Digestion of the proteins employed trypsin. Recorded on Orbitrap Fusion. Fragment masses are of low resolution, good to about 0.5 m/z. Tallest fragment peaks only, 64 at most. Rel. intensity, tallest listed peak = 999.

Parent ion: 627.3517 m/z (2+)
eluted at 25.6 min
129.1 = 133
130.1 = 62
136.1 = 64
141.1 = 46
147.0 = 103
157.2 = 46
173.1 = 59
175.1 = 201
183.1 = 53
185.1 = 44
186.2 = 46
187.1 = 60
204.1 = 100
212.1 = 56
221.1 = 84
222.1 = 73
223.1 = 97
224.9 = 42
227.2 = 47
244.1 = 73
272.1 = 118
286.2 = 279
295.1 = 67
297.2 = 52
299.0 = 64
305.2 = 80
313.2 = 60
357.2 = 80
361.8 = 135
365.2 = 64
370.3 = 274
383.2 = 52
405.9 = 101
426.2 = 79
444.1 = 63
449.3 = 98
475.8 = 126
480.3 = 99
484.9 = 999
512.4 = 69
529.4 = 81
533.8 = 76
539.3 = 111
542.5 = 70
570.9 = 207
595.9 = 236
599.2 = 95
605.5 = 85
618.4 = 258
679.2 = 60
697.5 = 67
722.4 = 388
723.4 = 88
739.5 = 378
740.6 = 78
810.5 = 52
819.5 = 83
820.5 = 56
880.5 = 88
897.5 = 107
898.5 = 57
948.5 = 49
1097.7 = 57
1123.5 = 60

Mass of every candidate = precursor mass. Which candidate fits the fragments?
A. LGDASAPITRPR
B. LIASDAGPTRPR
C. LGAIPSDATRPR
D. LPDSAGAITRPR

Choice A, LGDASAPITRPR. Matched b and y fragment ions: 15 for A, 5 for B, 6 for C and 5 for D.

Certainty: 99%
Fragment annotation: 175.1 (y1), 272.1 (y2), 529.4 (y4), 739.5 (y6), 370.3 (y6++), 810.5 (y7), 405.9 (y7++), 897.5 (y8), 449.3 (y8++), 484.9 (y9++), 542.5 (y10++), 570.9 (y11++), 286.2 (b3), 357.2 (b4), 444.1 (b5), 157.2 (y1-H2O), 722.4 (y6-NH3), 880.5 (y8-NH3), 475.8 (y9-H2O++), 1123.5 (y11-NH3), 426.2 (b5-H2O), 697.5 (a8), 618.4 (prec-H2O++), 723.4 (y6-NH3 isotope), 740.6 (y6 isotope), 898.5 (y8 isotope)